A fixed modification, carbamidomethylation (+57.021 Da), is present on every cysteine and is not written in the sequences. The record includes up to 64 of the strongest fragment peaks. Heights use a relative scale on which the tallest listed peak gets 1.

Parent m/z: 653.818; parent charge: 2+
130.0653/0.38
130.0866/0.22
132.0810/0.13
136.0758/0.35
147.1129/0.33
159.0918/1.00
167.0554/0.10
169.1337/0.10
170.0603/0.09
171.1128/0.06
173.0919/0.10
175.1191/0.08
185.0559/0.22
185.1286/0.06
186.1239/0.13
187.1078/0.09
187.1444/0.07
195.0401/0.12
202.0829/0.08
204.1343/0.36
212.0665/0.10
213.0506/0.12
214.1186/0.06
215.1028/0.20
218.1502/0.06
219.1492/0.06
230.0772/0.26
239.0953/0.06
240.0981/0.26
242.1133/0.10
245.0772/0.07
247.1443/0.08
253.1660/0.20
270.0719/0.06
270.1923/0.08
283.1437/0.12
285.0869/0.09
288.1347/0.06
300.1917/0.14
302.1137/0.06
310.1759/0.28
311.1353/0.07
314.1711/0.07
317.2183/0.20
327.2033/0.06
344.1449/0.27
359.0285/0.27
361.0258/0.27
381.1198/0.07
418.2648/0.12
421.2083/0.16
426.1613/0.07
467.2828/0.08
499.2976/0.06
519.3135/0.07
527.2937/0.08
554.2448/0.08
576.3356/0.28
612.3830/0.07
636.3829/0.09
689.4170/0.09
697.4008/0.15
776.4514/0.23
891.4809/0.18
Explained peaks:
mz,ion
130.09,y1-NH3
147.11,y1
159.09,immonium W
186.12,y2-H2O
187.11,y2-NH3
202.08,a2
204.13,y2
212.07,b2-H2O
213.05,b2-NH3
230.08,b2
300.19,y3-NH3
317.22,y3
418.26,y4
519.31,y5
576.34,y6
689.42,y7
776.45,y8
891.48,y9
Proposed sequence: DNWDSLGTTLGK, 99%
Formula: C56H87N15O21; Monoisotopic mass: 1305.6201 Da; Protein match: Apolipoprotein A-I (APOA1, A0A9L0RR06); Protein positions: 71-82; Protein's organism: Equus caballus; Neutral mass: 1305.621 Da; Peptide ends: one end was not made by the enzyme; Stretches of unproven order: D1-N2

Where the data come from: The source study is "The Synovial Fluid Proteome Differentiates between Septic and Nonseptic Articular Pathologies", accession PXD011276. The sample analysed here came from Equus caballus. The sample: material: synovial fluid; health: healthy; collection: post mortem, abattoir; extract: ProteoMiner low-abundance protein enrichment, on-bead tryptic digest. The protein sample was treated with trypsin for digestion. Spectrometer: Q Exactive.